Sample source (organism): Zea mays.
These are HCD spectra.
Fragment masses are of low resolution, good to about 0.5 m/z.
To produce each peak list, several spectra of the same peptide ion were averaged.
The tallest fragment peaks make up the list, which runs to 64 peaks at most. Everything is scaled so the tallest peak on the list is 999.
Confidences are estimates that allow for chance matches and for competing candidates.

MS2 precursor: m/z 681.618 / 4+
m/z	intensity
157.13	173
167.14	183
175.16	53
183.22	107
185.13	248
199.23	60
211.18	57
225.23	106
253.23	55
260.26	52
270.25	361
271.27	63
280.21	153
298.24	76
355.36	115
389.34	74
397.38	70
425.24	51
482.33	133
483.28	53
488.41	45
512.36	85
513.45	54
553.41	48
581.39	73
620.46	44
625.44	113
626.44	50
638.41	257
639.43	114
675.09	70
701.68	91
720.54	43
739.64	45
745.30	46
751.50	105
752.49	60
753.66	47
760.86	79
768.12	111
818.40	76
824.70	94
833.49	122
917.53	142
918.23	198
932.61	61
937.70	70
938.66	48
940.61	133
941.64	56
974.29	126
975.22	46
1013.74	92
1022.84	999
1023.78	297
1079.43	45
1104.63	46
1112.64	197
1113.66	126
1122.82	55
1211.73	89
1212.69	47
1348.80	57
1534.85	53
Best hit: VGLIPSIPLGEIGEHVGDWEHVTLR
P(correct): 99%
Modifications: none
Elemental formula: C124H195N33O36
Backbone bonds with an ion: 17 of 24
Residues whose order the peaks leave open: V1-G2, I4-P5, S6-I7, G10-E11, G17-D18, W19-E20, T23-L24
Annotation: b2 157.13 | y1 175.16 | b3 270.25 | a4 355.36 | y3 389.34 | y4 488.41 | y13+++ 512.36 | y5 625.44 | y5 13C 626.44 | y11++ 675.09 | y12++ 739.64 | y13++ 768.12 | y14++ 824.70 | y16++ 917.53 | y7 940.61 | y7 13C 941.64 | y17++ 974.29 | y18-H2O++ 1013.74 | y18++ 1022.84 | y9 1112.64 | y9 13C 1113.66 | y20++ 1122.82 | y10 1211.73 | y10 13C 1212.69 | y11 1348.80 | y13 1534.85